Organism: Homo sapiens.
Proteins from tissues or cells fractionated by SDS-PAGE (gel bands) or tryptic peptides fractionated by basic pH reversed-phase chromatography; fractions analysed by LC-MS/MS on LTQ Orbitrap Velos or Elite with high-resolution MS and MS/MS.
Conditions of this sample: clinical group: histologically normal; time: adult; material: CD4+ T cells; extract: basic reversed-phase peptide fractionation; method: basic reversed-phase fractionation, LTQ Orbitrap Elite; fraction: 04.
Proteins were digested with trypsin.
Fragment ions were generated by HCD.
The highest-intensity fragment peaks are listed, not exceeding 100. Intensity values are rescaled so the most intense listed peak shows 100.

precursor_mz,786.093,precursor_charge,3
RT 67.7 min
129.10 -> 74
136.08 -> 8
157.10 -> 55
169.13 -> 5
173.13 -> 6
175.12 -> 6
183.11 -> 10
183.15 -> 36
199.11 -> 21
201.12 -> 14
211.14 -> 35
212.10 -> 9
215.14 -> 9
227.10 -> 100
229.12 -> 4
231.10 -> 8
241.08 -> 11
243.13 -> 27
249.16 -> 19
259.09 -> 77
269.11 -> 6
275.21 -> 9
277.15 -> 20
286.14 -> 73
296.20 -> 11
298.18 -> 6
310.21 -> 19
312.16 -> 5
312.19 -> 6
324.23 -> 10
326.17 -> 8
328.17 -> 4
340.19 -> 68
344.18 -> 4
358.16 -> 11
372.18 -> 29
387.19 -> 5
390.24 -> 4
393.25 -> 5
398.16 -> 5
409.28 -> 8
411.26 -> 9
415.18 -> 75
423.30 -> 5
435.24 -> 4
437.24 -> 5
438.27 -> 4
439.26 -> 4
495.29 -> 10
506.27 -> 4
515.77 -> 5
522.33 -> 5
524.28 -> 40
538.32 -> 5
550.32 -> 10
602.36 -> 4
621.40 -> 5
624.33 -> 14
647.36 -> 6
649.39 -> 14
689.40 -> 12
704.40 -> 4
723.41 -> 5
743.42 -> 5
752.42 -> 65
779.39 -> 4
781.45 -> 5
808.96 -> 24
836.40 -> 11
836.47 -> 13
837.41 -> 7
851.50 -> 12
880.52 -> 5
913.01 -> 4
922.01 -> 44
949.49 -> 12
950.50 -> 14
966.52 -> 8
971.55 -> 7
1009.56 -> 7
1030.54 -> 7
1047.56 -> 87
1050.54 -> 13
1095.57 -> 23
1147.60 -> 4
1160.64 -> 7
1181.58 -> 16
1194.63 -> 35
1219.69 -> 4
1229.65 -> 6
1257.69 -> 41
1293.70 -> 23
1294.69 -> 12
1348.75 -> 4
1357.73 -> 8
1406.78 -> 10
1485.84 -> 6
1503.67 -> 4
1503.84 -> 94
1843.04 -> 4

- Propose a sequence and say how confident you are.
  (carb)-IEEVPELPLVVEDKVEGYKK
Est. probability: 0.99

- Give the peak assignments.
  129.10,a1
136.08,immonium Y
157.10,b1
183.15,internal LP-CO
199.11,internal PE-CO
201.12,internal EV-CO
211.14,internal LP
215.14,internal EL-CO
227.10,internal PE
229.12,internal EV
231.10,internal EE-CO
241.08,internal EE-H2O
243.13,internal EL
259.09,internal EE
275.21,y2
286.14,b2
310.21,internal PLV
324.23,internal LPL
326.17,internal EVP
340.19,internal PEL
358.16,internal EEV
387.19,a3
409.28,internal PLVV
415.18,b3
423.30,internal LPLV
437.24,internal PELP
438.27,y3
439.26,internal VPEL
495.29,y4
538.32,internal PLVVE
550.32,internal PELPL
624.33,y5
647.36,y11^2
649.39,internal PELPLV
723.41,y6
743.42,y13-H2O^2
752.42,y13^2
808.96,y14^2
851.50,y7
913.01,y16-H2O^2
922.01,y16^2
966.52,y8
971.55,y17^2
1095.57,y9
1194.63,y10
1293.70,y11
1406.78,y12
1485.84,y13-H2O
1503.84,y13

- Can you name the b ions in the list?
  b1, b2 and b3.

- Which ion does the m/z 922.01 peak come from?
  The peak at m/z 922.01 comes from y16^2, that is, the last 16 residues (PELPLVVEDKVEGYKK), charge 2+.